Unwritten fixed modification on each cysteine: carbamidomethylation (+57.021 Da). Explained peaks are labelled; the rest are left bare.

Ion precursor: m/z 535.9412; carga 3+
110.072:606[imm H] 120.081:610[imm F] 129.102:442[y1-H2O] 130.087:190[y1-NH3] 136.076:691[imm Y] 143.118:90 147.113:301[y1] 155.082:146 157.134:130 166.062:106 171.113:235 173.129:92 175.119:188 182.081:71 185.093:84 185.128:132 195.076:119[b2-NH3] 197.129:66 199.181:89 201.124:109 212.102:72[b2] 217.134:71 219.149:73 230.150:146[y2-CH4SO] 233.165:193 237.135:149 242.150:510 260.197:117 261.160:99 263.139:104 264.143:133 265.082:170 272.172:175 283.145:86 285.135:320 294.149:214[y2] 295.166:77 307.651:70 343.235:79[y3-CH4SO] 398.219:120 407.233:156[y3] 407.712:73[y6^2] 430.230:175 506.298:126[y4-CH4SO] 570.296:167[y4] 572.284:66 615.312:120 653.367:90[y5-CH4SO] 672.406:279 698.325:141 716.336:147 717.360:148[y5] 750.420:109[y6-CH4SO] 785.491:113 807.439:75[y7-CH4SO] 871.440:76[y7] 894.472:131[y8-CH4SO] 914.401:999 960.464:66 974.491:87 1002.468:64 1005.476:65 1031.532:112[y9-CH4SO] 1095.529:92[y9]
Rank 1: NPSIVHSGPFYLM(ox)K [0.99]
PTMs: oxidation on M13 | Precursor mass error: -0.2 ppm | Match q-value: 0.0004 | Precursor neutral mass: 1604.802 Da | Order not fixed by the main ion series: N1-P2, S3-V5, H6-S7

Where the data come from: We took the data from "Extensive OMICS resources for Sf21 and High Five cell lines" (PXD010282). Organisms in this study: Spodoptera frugiperda and Trichoplusia ni. Conditions of this sample: strain: Sf21; material: cells; extract: tryptic peptides, high pH reversed-phase prefractionated; method: MaxQuant Andromeda peak list, HCD FTMS. Digestion of the proteins employed trypsin. Fragment peaks have been charge-reduced to 1+ wherever their charge could be determined.